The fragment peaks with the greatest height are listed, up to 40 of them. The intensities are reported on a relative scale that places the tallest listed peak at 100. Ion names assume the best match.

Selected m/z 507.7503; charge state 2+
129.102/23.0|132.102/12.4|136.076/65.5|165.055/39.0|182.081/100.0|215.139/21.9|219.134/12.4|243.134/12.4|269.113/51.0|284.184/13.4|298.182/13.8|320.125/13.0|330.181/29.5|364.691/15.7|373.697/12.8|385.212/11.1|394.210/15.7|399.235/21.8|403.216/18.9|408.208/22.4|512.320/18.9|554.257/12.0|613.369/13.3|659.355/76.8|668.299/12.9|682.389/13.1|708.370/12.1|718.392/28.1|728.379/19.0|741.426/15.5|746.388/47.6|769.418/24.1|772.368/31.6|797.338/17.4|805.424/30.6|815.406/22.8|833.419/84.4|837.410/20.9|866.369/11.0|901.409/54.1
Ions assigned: 136.076 is immonium Y, 182.081 is y1+, 215.139 is a2+, 243.134 is b2+, 269.113 is y2+, 330.181 is b5++, 364.691 is b6-H2O++, 373.697 is b6++, 399.235 is b3+, 408.208 is b7-H2O++, 512.320 is b4+, 659.355 is b5+, 682.389 is b6-CH4SO+, 708.370 is y6-CH4SO+, 718.392 is a6+, 728.379 is b6-H2O+, 746.388 is b6+, 769.418 is b7-CH4SO+, 772.368 is y6+, 805.424 is a7+, 815.406 is b7-H2O+, 833.419 is b7+, 837.410 is y7-CH4SO+, 901.409 is y7+
Likeliest peptide: IERIM(ox)SSY, 99%
Formula: C43H71N11O15S
Theoretical neutral mass: 1013.4852 Da
Precursor error: +0.9 ppm
Share of listed intensity explained: 77%
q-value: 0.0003
Neutral mass: 1013.486 Da
Order taken from the database: none

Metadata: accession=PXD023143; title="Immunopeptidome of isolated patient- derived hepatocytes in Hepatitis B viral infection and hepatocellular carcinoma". The sample analysed here came from Homo sapiens. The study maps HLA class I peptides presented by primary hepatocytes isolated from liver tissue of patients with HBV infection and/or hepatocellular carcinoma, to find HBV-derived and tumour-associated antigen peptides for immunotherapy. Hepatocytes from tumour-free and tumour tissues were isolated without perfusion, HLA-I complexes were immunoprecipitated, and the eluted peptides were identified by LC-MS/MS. The sample: extract: HLA-I bound peptides (immunoprecipitation). The experiment did not involve protease digestion of the sample. Setup: Orbitrap Fusion Lumos, HCD.